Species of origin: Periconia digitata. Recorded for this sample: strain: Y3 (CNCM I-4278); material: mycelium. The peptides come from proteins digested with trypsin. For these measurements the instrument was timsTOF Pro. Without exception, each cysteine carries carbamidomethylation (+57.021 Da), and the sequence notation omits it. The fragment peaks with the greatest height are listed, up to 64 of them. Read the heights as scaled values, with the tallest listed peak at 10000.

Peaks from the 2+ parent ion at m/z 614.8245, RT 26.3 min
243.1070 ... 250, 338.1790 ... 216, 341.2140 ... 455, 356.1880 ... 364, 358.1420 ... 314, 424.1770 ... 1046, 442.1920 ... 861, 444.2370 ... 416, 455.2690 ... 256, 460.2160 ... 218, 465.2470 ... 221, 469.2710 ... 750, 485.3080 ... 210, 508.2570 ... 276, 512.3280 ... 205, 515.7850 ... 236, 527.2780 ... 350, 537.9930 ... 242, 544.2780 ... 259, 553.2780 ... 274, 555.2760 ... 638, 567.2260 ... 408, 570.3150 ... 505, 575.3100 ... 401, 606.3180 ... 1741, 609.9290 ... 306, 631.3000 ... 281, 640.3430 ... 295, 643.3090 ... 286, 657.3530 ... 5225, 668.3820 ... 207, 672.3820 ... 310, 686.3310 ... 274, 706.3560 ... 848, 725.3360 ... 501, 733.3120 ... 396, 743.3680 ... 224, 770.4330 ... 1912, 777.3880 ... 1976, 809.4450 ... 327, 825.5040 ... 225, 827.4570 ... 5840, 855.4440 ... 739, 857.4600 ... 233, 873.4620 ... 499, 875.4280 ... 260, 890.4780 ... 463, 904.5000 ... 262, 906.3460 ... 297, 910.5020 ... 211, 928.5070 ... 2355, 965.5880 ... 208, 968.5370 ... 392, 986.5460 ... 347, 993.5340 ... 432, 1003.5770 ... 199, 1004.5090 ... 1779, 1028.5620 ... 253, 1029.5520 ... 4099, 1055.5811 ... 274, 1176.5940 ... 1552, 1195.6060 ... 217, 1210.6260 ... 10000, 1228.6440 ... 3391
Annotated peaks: 243.1070 -> y2 | 338.1790 -> y3-H2O | 356.1880 -> y3 | 442.1920 -> b5-NH3 | 469.2710 -> y4 | 555.2760 -> b6-NH3 | 570.3150 -> y5 | 606.3180 -> prec-NH3 2+ | 657.3530 -> y6 | 770.4330 -> y7 | 809.4450 -> y8-H2O | 827.4570 -> y8 | 855.4440 -> b9-H2O | 873.4620 -> b9 | 910.5020 -> y9-H2O | 928.5070 -> y9 | 968.5370 -> b10-H2O | 986.5460 -> b10 | 1029.5520 -> y10 | 1228.6440 -> prec
Suggested sequence: QATTGISTLISH, probability 99%
Modifications: none | Formula: C52H89N15O19 | Calculated monoisotopic mass: 1227.6459 Da | Mass error: -9.3 ppm | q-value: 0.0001 | Protein match: BSD domain-containing protein (PDIGIT_LOCUS4894, A0A9W4U937) | Location: 159-170 | Protein's organism: Periconia digitata